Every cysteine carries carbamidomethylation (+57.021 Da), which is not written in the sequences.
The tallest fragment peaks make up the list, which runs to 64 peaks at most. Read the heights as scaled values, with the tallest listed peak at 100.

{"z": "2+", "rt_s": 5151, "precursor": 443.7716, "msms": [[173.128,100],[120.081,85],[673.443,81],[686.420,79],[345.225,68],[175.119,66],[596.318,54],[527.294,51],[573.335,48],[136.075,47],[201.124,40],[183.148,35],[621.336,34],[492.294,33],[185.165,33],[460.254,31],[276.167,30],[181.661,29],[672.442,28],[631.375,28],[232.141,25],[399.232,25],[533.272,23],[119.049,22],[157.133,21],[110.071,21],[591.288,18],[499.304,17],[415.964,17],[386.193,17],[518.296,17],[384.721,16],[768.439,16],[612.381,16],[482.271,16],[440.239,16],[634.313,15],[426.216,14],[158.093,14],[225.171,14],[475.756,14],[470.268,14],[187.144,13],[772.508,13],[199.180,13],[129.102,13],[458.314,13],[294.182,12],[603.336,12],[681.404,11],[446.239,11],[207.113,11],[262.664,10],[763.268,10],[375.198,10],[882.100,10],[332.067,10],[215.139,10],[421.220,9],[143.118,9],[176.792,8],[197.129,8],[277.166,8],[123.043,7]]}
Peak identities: 175.119 [y(1)+ +R] | 345.225 [y(3)+ +GL] | 460.254 [y(4)+ +D] | 573.335 [y(5)+ +L] | 686.420 [y(6)+ +L] | 201.124 [b(2)+ +SL] | 158.093 [y(1)-NH3+] | 173.128 [a(2)+]
Top hit: SLLLDGLR
Probability correct: 0.99
Mods: none; Molecular formula: C39H71N11O12; Bond coverage: 5 of 7; Protein match: Valine--pyruvate aminotransferase (aspB, P96847); Position in protein: 299-306; Measured neutral mass: 885.529 Da; Residues whose order the peaks leave open: S1-L2, G6-L7
Another precursor seems to contribute: RIEAGLYAEHLLETR (4+), giving 276.167 [y(2)+] | 399.232 [b(3)+] | 518.296 [y(4)+] | 527.294 [b(5)+] | 631.375 [y(5)+] | 768.439 [y(6)+]

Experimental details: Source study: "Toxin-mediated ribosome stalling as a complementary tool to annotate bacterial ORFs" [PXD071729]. Material from Mycobacterium tuberculosis H37Rv was analysed. The enzyme used for digestion was trypsin. Mass spectrometer: Orbitrap Eclipse.